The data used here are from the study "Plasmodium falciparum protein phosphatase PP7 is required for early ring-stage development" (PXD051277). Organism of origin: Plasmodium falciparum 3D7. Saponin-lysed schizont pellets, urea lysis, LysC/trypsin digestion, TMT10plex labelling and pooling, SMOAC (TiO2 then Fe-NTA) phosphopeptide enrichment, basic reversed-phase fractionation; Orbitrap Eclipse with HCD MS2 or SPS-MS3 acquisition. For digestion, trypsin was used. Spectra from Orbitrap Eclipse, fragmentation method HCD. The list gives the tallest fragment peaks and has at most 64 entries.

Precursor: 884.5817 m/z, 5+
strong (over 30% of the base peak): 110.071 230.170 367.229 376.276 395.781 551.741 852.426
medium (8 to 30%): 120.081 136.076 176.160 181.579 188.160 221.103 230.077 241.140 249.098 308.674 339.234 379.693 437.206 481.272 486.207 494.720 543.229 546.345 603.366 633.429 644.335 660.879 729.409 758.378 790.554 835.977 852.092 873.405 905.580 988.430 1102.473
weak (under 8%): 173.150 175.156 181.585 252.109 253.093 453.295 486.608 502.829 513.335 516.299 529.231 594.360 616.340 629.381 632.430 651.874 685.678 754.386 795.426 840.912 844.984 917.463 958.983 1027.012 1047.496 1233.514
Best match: (tmt)-HNYNDDNMFNDQHNS(ph)IHT(ph)DMEHDNSVDGK(tmt)K(tmt)
Confidence in the match: moderate, 70%
Could also be: (tmt)-HNYNDDNMFNDQHNS(ph)IHTDMEHDNS(ph)VDGK(tmt)K(tmt) (very low, 20%); (tmt)-HNYNDDNMFNDQHNSIHT(ph)DMEHDNS(ph)VDGK(tmt)K(tmt) (very low, 5%)
The fragments leave the site open.
Measured neutral mass: 4417.872 Da
Fragment annotation (best match): y1 (376.276) | y3 (790.554) | y3 2+ (395.781) | y4 (905.580) | y4 2+ (453.295) | y5 2+ (502.829) | y6 2+ (546.345) | y7 2+ (603.366) | y8 2+ (660.879) | y9 2+ (729.409) | y9 3+ (486.608) | b1 (367.229) | b2 (481.272) | b2 2+ (241.140) | b3 (644.335) | b4 (758.378) | b4 2+ (379.693) | b5 (873.405) | b5 2+ (437.206) | b6 (988.430) | b6 2+ (494.720) | b7 (1102.473) | b7 2+ (551.741) | b8 (1233.514) | y7-H2O 2+ (594.360) | y8-H2O 2+ (651.874) | y14-H3PO4 2+ (1027.012) | b6-NH3 2+ (486.207) | b7-NH3 2+ (543.229) | a1 (339.234) | a3 (616.340) | internal ND (230.077) | internal HN (252.109) | internal HD (253.093) | internal VDGK(tmt) (629.381) | imm H (110.071) | imm F (120.081) | imm Y (136.076) | tag ion (230.170)